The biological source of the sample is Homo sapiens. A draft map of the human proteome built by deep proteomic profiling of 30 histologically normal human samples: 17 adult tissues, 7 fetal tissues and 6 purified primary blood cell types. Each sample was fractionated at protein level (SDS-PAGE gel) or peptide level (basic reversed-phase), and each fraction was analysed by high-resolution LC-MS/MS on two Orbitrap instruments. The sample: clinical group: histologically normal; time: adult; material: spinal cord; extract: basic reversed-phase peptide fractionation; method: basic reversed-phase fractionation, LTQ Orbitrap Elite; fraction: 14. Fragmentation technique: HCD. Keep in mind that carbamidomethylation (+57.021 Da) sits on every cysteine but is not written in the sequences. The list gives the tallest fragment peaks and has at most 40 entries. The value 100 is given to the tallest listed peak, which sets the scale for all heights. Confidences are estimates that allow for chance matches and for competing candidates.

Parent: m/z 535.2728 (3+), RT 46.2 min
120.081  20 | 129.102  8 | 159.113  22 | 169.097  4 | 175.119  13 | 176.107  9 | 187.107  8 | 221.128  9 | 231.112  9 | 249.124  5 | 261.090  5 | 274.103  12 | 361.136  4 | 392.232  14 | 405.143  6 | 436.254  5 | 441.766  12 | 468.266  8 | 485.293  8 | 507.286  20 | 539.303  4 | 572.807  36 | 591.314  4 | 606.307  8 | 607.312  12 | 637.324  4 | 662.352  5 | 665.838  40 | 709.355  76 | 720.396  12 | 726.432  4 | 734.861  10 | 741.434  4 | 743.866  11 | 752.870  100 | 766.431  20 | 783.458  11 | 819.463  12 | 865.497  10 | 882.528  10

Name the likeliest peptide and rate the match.
VSSGEMMVGGLAPGRR
Posterior probability: 0.99
Lower-ranked matches: none

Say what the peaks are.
{"159.113": "a(2)+", "169.097": "b(2)-H2O+", "175.119": "y(1)+", "187.107": "b(2)+", "261.090": "internal-EM", "274.103": "internal-SGE", "361.136": "internal-SSGE", "392.232": "y(8)++", "405.143": "internal-SGEM", "441.766": "y(9)++", "468.266": "y(4)-NH3+", "485.293": "y(4)+", "507.286": "y(10)++", "539.303": "y(5)-NH3+", "572.807": "y(11)++", "637.324": "y(12)++", "665.838": "y(13)++", "709.355": "y(14)++", "726.432": "y(7)+", "743.866": "y(15)-H2O++", "752.870": "y(15)++", "766.431": "y(8)-NH3+", "783.458": "y(8)+", "865.497": "y(9)-NH3+", "882.528": "y(9)+"}